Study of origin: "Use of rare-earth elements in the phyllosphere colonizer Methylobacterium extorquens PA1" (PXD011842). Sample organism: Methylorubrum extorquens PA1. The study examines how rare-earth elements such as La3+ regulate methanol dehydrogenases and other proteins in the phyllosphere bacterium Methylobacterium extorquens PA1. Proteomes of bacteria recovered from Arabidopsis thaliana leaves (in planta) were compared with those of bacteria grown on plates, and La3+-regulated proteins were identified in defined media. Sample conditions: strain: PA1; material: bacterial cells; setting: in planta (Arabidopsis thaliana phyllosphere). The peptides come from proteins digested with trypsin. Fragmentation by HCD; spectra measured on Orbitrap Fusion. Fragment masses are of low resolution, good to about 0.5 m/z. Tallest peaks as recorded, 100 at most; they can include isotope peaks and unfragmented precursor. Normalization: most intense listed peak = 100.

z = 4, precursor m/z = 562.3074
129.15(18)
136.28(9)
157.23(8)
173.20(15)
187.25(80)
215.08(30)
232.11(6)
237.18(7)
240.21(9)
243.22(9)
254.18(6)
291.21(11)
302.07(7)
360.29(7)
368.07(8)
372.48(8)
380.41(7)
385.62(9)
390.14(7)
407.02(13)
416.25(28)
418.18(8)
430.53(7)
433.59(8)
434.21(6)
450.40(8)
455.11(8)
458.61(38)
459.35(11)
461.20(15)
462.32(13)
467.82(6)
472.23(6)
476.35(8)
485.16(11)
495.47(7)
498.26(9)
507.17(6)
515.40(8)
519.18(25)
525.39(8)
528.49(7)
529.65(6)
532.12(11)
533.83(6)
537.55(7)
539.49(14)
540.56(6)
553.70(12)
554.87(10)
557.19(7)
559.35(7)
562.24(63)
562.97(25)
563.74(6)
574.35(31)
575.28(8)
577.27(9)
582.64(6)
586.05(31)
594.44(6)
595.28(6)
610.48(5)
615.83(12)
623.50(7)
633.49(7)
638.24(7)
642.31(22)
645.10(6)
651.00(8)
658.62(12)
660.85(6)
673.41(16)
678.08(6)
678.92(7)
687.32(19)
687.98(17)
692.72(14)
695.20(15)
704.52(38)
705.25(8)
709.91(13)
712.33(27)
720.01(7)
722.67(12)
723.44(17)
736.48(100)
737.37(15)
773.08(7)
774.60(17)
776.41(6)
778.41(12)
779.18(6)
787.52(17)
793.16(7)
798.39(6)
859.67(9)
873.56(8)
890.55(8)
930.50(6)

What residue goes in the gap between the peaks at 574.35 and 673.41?
gap=99.06; residue=valine (V); residue mass=99.07

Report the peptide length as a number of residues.
The peptide has 22 residues.

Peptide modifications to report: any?
No.

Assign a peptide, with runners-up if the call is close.
#1 ADKAVPHFHNQAGVTVIAVGSK	high, 99%

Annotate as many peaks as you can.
[(129.15, "y1-H2O"), (187.25, "b2"), (243.22, "b5(2+)"), (291.21, "y3"), (390.14, "y4"), (458.61, "b13(3+)"), (461.20, "y5"), (485.16, "b5"), (574.35, "y6"), (575.28, "y6 iso1"), (623.50, "b11(2+)"), (673.41, "y7"), (687.32, "b13(2+)"), (774.60, "y8"), (787.52, "b15(2+)"), (873.56, "y9"), (930.50, "y10")]

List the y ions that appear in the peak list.
y3, y4, y5, y6, y7, y8, y9 and y10.

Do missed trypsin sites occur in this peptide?
The number of missed sites is 1: after K3.

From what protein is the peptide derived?
Zinc-finger domain-containing protein (BK022_24490, A0A1S1P0R0), residues 2 to 23.